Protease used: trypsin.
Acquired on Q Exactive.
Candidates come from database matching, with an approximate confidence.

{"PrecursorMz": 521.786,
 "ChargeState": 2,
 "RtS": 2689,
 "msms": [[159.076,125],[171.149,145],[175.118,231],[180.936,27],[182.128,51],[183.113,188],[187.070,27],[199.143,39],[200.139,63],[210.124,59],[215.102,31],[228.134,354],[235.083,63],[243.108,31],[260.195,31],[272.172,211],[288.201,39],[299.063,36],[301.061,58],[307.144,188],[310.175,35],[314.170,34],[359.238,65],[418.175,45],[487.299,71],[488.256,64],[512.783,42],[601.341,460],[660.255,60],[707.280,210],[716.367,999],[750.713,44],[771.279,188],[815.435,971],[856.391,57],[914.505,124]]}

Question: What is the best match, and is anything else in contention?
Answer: GAVVDNQALR
Reliability: 0.99
Next best: -

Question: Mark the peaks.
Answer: 171.149 = internal-VV-CO | 175.118 = y1+ | 199.143 = internal-VV | 200.139 = a3+ | 210.124 = b3-H2O+ | 215.102 = internal-VD | 228.134 = b3+ | 243.108 = internal-NQ | 288.201 = y2+ | 314.170 = internal-VVD | 359.238 = y3+ | 487.299 = y4+ | 512.783 = p-H2O++ | 601.341 = y5+ | 716.367 = y6+ | 815.435 = y7+ | 914.505 = y8+

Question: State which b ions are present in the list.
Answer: b3.

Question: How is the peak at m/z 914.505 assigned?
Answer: m/z 914.505 is due to y8+, that is, the last 8 residues (VVDNQALR), charge 1+.

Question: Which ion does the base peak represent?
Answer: The ion observed at m/z 716.367 is y6+. It represents the last 6 residues (DNQALR), charge 1+.